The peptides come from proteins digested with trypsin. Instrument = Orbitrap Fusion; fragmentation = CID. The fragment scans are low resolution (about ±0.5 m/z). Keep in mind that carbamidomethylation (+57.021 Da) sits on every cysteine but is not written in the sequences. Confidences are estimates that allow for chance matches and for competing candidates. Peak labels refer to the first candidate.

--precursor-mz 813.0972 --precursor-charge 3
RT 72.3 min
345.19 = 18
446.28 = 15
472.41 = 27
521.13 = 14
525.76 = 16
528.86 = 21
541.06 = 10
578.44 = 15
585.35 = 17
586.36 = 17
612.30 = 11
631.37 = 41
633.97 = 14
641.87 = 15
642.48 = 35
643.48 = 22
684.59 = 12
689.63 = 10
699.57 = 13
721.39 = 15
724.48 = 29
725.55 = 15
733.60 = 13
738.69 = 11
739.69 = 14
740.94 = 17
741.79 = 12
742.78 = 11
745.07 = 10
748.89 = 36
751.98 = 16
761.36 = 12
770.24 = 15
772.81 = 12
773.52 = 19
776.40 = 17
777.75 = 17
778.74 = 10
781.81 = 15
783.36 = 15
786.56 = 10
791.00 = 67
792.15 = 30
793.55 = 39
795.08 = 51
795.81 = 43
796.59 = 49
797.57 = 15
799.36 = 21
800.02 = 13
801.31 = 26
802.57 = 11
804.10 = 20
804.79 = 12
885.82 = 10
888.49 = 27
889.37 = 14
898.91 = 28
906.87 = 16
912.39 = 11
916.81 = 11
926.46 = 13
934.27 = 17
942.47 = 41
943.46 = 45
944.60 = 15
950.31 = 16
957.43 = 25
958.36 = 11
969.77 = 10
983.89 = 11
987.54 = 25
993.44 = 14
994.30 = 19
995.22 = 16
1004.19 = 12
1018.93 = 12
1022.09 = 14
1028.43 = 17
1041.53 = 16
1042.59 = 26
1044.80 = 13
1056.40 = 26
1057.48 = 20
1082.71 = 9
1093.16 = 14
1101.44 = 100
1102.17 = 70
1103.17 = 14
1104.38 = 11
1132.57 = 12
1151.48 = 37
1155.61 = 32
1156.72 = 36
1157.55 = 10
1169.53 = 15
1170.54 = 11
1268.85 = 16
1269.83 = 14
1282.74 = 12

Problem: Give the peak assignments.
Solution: {"y3 +AVR": 345.19, "y6 +HEL": 724.48, "y8 +FA": 942.47, "y9 +V": 1041.53, "y10 +N": 1155.61, "y11 +L": 1268.85, "y13++ +VL": 740.94, "y17++": 950.31, "y18++ +S": 993.44, "y20++ +NT": 1101.44, "b9": 957.43, "b10 +V": 1056.40, "b10++": 528.86, "b11 +L": 1169.53, "b11++": 585.35, "b12 +L": 1282.74, "b12++": 641.87, "b20++": 1082.71, "y6 13C": 725.55, "b9 13C": 958.36, "b10 13C": 1057.48, "b11 13C": 1170.54, "y11 13C": 1269.83}

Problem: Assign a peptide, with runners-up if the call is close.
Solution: {"HVNTSSDSEVLLNVFAHELAVR": "99%"}

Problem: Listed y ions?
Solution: y3, y6, y8, y9, y10, y11, y13, y17, y18 and y20.

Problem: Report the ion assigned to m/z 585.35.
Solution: You are looking at b11++ at m/z 585.35, which corresponds to the first 11 residues (HVNTSSDSEVL), charge 2+.

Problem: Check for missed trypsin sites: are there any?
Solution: The peptide contains none.

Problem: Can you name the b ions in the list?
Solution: b9, b10, b11, b12 and b20.